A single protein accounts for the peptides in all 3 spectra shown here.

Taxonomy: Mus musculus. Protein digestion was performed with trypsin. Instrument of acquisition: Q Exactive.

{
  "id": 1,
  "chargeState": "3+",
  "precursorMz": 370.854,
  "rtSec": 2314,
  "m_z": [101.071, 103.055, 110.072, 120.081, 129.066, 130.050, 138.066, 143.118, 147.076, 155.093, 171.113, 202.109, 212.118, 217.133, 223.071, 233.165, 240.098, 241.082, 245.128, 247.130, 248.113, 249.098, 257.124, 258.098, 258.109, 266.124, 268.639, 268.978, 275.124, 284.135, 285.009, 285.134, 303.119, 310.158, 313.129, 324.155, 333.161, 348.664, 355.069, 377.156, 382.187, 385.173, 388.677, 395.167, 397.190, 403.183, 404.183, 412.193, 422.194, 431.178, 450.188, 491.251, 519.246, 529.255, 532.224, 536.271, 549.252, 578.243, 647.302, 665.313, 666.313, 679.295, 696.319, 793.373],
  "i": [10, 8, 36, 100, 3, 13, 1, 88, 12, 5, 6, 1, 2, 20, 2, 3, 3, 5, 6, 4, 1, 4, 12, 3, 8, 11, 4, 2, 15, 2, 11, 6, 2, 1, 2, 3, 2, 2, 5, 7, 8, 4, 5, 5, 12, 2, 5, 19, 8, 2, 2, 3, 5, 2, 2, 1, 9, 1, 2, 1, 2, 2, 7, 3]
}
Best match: GLFPFHHQQ (0.99)
Peaks accounted for:
- 101.071: immonium Q
- 110.072: immonium H
- 120.081: immonium F
- 129.066: y1-H2O
- 130.050: y1-NH3
- 143.118: a2
- 147.076: y1
- 171.113: b2
- 217.133: FP-CO internal
- 245.128: FP internal
- 247.130: HH-CO internal
- 257.124: y2-H2O
- 258.109: y2-NH3
- 266.124: HQ internal
- 275.124: HH internal
- 285.134: FH internal
- 348.664: y5++
- 382.187: PFH internal
- 388.677: y6-NH3++
- 395.167: y3-NH3
- 397.190: y6++
- 403.183: HHQ internal
- 412.193: y3
- 422.194: FHH internal
- 519.246: PFHH internal
- 529.255: FPFH internal
- 532.224: y4-NH3
- 549.252: y4
- 647.302: PFHHQ internal
- 679.295: y5-NH3
- 696.319: y5
- 793.373: y6

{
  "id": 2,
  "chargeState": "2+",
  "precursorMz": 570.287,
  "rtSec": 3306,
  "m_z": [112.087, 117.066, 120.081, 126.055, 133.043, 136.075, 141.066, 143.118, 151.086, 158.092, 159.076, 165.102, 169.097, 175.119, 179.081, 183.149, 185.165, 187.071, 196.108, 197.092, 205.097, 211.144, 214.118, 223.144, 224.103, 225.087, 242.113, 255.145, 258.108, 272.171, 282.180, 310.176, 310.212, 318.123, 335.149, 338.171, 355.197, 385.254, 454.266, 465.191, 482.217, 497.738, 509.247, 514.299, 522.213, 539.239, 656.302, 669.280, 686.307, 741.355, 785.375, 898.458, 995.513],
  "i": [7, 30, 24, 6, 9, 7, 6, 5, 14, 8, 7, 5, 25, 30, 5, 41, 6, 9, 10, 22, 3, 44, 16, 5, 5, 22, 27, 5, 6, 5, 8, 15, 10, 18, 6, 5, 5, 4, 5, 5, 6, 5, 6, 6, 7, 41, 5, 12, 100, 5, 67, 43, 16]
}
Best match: [Carbamidomethyl]-SPLVFGFC[Carbamidomethyl]R (0.85)
Peaks accounted for:
- 112.087: immonium R-NH3
- 117.066: a1
- 120.081: immonium F
- 133.043: immonium C(cam)
- 158.092: y1-NH3
- 175.119: y1
- 183.149: PL-CO internal
- 205.097: FG internal
- 211.144: PL internal
- 214.118: a2
- 224.103: b2-H2O
- 242.113: b2
- 310.212: PLV internal
- 318.123: y2-NH3
- 335.149: y2
- 355.197: b3
- 454.266: b4
- 465.191: y3-NH3
- 482.217: y3
- 514.299: PLVFG internal
- 522.213: y4-NH3
- 539.239: y4
- 669.280: y5-NH3
- 686.307: y5
- 785.375: y6
- 898.458: y7
- 995.513: y8

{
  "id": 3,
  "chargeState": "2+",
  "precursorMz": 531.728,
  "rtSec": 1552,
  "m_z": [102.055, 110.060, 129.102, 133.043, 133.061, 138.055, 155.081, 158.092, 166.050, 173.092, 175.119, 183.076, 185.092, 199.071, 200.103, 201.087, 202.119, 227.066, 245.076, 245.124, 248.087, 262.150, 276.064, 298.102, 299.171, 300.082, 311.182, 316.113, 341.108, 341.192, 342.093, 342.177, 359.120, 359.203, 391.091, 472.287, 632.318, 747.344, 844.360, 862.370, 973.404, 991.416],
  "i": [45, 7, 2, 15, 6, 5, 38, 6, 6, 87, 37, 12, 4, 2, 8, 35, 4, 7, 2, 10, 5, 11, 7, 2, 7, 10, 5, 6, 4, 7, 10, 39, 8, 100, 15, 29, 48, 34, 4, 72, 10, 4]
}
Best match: AQ[Deamidated]DDC[Carbamidomethyl]LPSR (0.99)
Peaks accounted for:
- 133.043: immonium C(cam)
- 158.092: y1-NH3
- 173.092: a2
- 175.119: y1
- 183.076: b2-H2O
- 185.092: PS internal
- 201.087: b2
- 245.076: Q[Deamidated]D internal
- 245.124: y2-NH3
- 262.150: y2
- 276.064: DC[Carbamidomethyl] internal
- 298.102: b3-H2O
- 316.113: b3
- 341.192: y3-H2O
- 342.177: y3-NH3
- 359.203: y3
- 391.091: DDC[Carbamidomethyl] internal
- 472.287: y4
- 632.318: y5
- 747.344: y6
- 844.360: y7-H2O
- 862.370: y7
- 973.404: y8-H2O
- 991.416: y8

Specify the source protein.
Histidine-rich glycoprotein (Hrg, Q9ESB3).

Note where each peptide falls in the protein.
AQDDCLPSR (85-93), SPLVFGFCR (209-217), GLFPFHHQQ (446-454).

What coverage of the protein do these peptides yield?
27 out of 525 residues (5%).